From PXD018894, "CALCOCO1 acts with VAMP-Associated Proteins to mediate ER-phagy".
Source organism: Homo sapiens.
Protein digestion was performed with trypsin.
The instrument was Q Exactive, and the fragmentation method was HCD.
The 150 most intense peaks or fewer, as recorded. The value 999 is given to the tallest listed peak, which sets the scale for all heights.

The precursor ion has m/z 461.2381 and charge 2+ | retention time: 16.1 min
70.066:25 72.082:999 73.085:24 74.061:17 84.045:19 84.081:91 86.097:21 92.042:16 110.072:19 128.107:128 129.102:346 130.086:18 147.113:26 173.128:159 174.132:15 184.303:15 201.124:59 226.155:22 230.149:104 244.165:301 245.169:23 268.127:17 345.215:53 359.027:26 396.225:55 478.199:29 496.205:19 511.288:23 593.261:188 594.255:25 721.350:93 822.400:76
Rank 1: VTKPC(+47.98)TPK
Confidence: very likely, 90%
Mods: trioxidation on C5 | Precursor mass error: -2.2 ppm | Intensity explained: 88% | Cleavages seen: 7 of 7 | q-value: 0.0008 | From protein: Midkine (MDK, P21741) | Residues: 122-129 | Neutral mass: 920.462 Da
Ion assignments: 70.066 imm P, 72.082 imm V, 73.085 imm V isotope, 74.061 imm T, 84.081 imm K-NH3, 129.102 y1-H2O, 130.086 y1-NH3, 147.113 y1, 173.128 a2, 174.132 a2 isotope, 201.124 b2, 226.155 y2-H2O, 230.149 TK internal, 244.165 y2, 245.169 y2 isotope, 345.215 y3, 478.199 y4-H2O, 496.205 y4, 593.261 y5, 721.350 y6, 822.400 y7